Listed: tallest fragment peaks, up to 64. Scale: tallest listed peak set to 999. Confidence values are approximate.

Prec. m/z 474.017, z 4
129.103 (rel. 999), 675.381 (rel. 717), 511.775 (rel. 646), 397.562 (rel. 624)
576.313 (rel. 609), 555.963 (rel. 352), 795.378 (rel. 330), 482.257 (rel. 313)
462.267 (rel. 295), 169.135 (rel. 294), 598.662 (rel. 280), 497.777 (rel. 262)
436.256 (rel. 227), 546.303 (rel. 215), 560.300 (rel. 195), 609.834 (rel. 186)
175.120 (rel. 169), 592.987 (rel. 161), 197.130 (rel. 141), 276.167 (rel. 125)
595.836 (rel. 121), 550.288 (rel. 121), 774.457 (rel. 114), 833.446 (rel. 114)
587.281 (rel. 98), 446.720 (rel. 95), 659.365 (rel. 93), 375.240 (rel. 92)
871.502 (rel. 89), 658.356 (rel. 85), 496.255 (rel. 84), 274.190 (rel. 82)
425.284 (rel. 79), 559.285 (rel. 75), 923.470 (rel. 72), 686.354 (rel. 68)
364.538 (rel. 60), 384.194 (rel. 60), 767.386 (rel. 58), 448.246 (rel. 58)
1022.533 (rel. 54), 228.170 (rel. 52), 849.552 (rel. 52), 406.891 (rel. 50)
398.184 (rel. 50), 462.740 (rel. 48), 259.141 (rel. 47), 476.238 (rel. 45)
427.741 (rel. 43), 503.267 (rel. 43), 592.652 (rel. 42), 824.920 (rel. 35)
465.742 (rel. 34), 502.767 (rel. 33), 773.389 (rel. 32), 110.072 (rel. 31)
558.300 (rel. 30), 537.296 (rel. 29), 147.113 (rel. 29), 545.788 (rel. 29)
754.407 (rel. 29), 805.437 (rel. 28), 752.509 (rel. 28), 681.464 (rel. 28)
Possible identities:
#1 VKGTVDREHPVVNSVTR | 0.99
Intensity explained: 55%
Bonds covered: 11 of 16
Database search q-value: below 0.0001
Neutral mass: 1892.039 Da
Fragment ions: 110.072 [immonium H], 169.135 [int PV-CO], 175.120 [y1], 197.130 [int PV], 228.170 [b2], 259.141 [y2-NH3], 276.167 [y2], 375.240 [y3], 406.891 [b11³⁺], 427.741 [y8-NH3²⁺], 436.256 [y8²⁺], 462.267 [y4], 502.767 [b9-H2O²⁺], 503.267 [y13³⁺], 511.775 [b9²⁺], 555.963 [y15³⁺], 558.300 [y5-H2O], 559.285 [y5-NH3], 560.300 [b10²⁺], 576.313 [y5], 598.662 [y16³⁺], 609.834 [b11²⁺], 658.356 [y6-NH3], 659.365 [b12²⁺], 675.381 [y6], 754.407 [y13²⁺], 774.457 [y7], 824.920 [y15-NH3²⁺], 833.446 [y15²⁺], 871.502 [y8], 1022.533 [b9]

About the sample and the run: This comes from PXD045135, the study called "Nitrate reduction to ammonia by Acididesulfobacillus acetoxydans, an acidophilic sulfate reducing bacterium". The sample was prepared from Acididesulfobacillus acetoxydans. The sample: strain: DSM 29876; material: cells; medium: anoxic basal medium with glycerol and yeast extract; time: mid-exponential phase; treatment: sulfate as electron acceptor (20 mM sulfate). Proteins were digested with trypsin. The mass spectrometer used was Orbitrap Exploris 480, with HCD as the fragmentation method.